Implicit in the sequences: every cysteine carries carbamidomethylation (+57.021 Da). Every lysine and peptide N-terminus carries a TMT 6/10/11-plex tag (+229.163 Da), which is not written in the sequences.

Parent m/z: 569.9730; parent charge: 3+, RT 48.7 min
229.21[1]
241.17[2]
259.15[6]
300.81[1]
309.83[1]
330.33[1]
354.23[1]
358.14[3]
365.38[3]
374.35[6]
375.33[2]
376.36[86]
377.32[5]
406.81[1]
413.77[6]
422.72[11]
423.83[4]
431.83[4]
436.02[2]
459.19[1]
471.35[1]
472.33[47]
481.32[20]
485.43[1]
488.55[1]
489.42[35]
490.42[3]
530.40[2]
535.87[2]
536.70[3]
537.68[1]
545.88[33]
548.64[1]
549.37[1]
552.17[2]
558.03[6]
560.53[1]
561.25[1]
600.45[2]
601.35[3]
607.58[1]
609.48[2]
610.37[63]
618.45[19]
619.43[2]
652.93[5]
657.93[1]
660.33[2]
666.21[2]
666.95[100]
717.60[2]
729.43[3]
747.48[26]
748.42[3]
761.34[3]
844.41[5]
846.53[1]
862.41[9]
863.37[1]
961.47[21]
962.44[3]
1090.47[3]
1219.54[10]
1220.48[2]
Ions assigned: y1 at 376.36, y2 at 489.42, y3 at 618.45, y4 at 747.48, y5 at 846.53, b5 at 761.34, b6 at 862.41, b6++ at 431.83, b7 at 961.47, b7++ at 481.32, b8 at 1090.47, b8++ at 545.88, b9 at 1219.54, b9++ at 610.37, b10++ at 666.95, y4-H2O at 729.43, b6-H2O at 844.41, b6-H2O++ at 422.72, b8-H2O++ at 536.70, b7-H2O++ or y2-NH3 at 472.33, y1 iso1 at 377.32, y2 iso1 at 490.42, y3 iso1 at 619.43, y4 iso1 at 748.42, b6 iso1 at 863.37, b7 iso1 at 962.44, b9 iso1 at 1220.48
Possible identities:
- DGEETTVEEIK - confident
Modified residues: only the fixed ones
Matched intensity: 86%
Bonds covered: 6 of 10
From protein: Medium-chain acyl-CoA ligase ACSF2, mitochondrial (ACSF2, Q96CM8)
Protein's organism: Homo sapiens
Neutral mass: 1706.897 Da

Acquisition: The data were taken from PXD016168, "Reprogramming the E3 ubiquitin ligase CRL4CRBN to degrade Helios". Sampled organism(s): Homo sapiens. Experimental condition: run type: fraction series; strain: Jurkat; material: cells; health: T-cell acute lymphoblastic leukemia cell line; time: 4 hours; tmt channels: vehicle (DMSO) x3, ALV1 1 µM, ALV2 1 µM; fraction: 1. Proteolysis: trypsin. Instrument = Orbitrap Fusion Lumos; fragmentation = CID. Fragments were measured at unit resolution, so match them within 0.5 m/z.